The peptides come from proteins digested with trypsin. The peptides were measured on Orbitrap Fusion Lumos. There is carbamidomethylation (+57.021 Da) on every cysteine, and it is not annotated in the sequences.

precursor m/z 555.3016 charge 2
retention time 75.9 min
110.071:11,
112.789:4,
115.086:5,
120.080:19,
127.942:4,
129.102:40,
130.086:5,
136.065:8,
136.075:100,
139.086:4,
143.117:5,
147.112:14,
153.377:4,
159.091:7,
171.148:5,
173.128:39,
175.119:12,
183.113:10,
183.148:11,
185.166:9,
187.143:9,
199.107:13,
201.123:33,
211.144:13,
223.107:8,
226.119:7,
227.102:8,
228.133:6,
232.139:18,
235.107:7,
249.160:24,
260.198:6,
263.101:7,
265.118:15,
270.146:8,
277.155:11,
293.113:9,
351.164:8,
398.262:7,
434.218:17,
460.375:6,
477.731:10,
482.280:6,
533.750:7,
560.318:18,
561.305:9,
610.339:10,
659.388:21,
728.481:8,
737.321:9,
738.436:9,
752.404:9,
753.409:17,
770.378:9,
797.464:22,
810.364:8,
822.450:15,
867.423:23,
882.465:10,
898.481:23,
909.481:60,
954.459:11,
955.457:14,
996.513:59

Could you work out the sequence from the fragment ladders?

Precursor m/z 555.3016, charge 2+, neutral mass 1108.589 Da.

The y-ion series, read from the C-terminus, with a start of 19.018 (water plus a proton):
y1 147.112: +128.094 = K
y2 260.198: +113.086 = L/I
y4 560.318: +300.120 = a gap consistent with H + Y, or N + W
y5 659.388: +99.070 = V
y6 822.450: +163.062 = Y
y7 909.481: +87.031 = S
y8 996.513: +87.032 = S
MH+ - last y ion: 113.08 = L/I

Partial sequence: LSSYV[gap 300.120]LK. L stands for leucine or isoleucine, which have the same mass.

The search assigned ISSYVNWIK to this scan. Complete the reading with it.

- NW: calculated 300.122, observed 300.120
The whole peptide comes to 1108.592 Da, against 1108.589 measured.

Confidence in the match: almost certain
Fragment assignments:
mz,ion
147.112,y1
260.198,y2
560.318,y4
659.388,y5
822.450,y6
909.481,y7
996.513,y8
201.123,b2
129.102,y1-H2O
130.086,y1-NH3
183.113,b2-H2O
270.146,b3-H2O
173.128,a2
136.075,Imm-Y
159.091,Imm-W